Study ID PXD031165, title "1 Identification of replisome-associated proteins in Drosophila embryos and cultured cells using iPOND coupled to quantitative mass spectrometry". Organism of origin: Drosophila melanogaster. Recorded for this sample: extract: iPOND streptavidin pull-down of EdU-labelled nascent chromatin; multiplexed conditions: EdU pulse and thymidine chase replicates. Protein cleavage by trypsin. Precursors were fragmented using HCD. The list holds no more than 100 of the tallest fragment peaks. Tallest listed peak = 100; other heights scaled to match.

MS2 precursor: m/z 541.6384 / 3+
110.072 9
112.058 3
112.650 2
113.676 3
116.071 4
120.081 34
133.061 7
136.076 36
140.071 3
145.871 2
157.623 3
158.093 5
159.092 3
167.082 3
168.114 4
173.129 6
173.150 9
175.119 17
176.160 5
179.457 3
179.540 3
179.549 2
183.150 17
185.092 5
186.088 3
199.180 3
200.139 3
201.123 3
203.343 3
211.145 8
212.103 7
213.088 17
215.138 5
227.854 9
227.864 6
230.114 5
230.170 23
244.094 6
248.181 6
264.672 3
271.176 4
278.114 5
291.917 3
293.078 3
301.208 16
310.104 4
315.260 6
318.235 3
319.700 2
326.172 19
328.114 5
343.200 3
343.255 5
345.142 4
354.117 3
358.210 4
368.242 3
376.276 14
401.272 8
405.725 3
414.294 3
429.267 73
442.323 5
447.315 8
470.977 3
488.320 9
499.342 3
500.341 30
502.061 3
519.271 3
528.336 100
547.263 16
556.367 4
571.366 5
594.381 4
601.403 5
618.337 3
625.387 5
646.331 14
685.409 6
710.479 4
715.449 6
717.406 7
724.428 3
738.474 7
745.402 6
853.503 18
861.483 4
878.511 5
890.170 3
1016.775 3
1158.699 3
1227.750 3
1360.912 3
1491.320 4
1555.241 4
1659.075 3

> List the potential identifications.
NRFEVVYNLLSLR (prob. 99%)

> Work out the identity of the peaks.
120.08 -> imm(F), 136.08 -> imm(Y), 158.09 -> y1-NH3, 175.12 -> y1, 271.18 -> y2-NH3, 301.21 -> y5 2+, 358.21 -> y3-NH3, 488.32 -> y4, 519.27 -> a4, 547.26 -> b4, 601.40 -> y5, 618.34 -> a5, 646.33 -> b5, 715.45 -> y6, 717.41 -> a6, 745.40 -> b6, 861.48 -> y7-NH3, 878.51 -> y7

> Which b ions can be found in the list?
b4, b5 and b6.

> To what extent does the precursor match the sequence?
Error in ppm: -0.4 (calculated m/z 541.6386).

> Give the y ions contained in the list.
y1, y4, y5, y6 and y7.